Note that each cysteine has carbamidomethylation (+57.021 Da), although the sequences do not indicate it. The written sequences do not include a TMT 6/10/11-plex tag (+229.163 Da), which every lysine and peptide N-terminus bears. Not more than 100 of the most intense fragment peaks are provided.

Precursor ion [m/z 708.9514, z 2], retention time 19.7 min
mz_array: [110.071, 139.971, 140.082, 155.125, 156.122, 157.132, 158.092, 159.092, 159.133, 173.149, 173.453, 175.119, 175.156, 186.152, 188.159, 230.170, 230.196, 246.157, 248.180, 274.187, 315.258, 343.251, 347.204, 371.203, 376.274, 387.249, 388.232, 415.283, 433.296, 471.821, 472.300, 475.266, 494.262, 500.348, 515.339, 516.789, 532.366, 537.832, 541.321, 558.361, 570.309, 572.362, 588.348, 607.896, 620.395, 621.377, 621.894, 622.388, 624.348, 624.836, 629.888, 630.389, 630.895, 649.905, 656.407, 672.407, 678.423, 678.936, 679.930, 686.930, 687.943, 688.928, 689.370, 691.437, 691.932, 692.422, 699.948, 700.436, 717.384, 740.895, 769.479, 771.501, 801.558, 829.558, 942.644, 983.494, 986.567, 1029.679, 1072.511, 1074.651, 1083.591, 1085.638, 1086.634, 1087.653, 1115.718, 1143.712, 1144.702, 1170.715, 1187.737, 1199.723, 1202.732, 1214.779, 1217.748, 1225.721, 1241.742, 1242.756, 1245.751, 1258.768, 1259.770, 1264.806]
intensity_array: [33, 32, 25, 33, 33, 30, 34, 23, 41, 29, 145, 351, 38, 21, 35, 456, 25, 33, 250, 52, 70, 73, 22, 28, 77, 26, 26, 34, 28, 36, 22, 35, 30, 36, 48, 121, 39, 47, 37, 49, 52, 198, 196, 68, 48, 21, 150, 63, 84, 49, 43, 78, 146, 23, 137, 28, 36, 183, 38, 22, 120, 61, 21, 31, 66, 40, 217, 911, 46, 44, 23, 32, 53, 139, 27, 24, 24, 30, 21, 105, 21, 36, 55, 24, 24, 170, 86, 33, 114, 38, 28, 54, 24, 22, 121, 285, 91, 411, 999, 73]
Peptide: LKELSNVR (confident, 99%)
Mods: only the fixed ones
Elemental formula: C57[13C]8H115N15[15N]2O17
Theoretical neutral mass: 1415.8866 Da
Intensity explained: 39%
Neutral mass: 1415.888 Da
Order taken from the database: none
Annotated peaks:
  158.092 y1-NH3+
  175.119 y1+
  230.170 intact tag
  274.187 y2+
  315.258 a1+
  343.251 b1+
  371.203 y3-NH3+
  388.232 y3+
  471.821 b4++
  475.266 y4+
  515.339 b5++
  537.832 y7++
  572.362 b6++
  588.348 y5+
  621.894 b7++
  699.948 precursor-H2O++
  700.436 precursor-NH3++
  717.384 y6+
  801.558 a3+
  829.558 b3+
  942.644 b4+
  1029.679 b5+
  1074.651 y7+
  1115.718 a6+
  1143.712 b6+

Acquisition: organism=Arabidopsis thaliana. Experimental condition: material: seedling. Proteolytic enzyme: trypsin. Measured on Q Exactive (HCD).